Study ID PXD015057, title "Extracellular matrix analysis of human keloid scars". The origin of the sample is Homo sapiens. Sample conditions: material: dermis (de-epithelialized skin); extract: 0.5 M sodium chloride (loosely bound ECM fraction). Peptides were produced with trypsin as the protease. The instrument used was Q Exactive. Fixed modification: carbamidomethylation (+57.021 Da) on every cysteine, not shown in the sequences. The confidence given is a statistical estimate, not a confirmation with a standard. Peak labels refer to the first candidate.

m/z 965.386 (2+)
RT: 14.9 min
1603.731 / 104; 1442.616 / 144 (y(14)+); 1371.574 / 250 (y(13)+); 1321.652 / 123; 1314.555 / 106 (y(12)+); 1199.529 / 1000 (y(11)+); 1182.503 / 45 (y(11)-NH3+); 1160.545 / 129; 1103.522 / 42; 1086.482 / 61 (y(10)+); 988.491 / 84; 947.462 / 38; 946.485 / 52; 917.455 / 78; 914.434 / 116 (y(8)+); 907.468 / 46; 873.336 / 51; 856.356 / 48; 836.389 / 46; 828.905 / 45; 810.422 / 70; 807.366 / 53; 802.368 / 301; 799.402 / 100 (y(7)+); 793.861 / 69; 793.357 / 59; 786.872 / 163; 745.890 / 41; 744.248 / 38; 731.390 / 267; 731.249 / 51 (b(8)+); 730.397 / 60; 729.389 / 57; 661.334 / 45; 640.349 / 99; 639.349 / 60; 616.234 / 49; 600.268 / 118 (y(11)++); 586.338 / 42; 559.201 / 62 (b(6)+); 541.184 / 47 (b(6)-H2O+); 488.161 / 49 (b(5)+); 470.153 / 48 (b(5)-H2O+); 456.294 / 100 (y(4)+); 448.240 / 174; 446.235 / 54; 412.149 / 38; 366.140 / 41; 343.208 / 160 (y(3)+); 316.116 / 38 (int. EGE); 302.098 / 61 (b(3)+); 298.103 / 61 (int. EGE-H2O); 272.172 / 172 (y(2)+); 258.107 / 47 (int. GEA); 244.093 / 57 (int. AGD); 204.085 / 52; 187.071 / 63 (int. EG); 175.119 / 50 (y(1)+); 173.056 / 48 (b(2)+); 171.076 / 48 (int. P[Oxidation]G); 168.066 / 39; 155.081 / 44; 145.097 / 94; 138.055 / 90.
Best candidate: GDEGEAGDP[Oxidation]GDDNNDIAPR
How sure: 0.90
Theoretical neutral mass: 1928.7620 Da | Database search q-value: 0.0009 | From protein: Collagen alpha-1(VI) chain (COL6A1, P12109) | Position in protein: 547-565 | Precursor neutral mass: 1928.757 Da